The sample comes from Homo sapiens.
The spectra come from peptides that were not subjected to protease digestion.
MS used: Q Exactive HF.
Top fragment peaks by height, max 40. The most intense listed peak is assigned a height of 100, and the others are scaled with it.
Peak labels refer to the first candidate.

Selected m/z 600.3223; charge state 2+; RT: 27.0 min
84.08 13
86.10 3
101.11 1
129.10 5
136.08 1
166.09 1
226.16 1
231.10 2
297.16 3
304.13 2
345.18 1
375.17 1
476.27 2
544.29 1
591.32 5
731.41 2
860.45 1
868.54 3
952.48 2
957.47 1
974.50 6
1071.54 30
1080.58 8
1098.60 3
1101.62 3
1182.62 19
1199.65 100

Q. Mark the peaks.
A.
m/z 731.41: y6
m/z 860.45: y7
m/z 974.50: y8
m/z 1071.54: y9
m/z 226.16: b2
m/z 476.27: b8^2+
m/z 1080.58: b9
m/z 231.10: y2-H2O
m/z 957.47: y8-NH3
m/z 101.11: a1
m/z 591.32: parent-H2O^2+
m/z 1199.65: parent
m/z 84.08: Imm-K-NH3
m/z 86.10: Imm-L/I

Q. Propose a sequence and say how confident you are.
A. KPNENRLVET
ID confidence: near certain, 99%

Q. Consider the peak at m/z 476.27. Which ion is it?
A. m/z 476.27 is assigned as b8^2+, that is, the first 8 residues (KPNENRLV), charge 2+.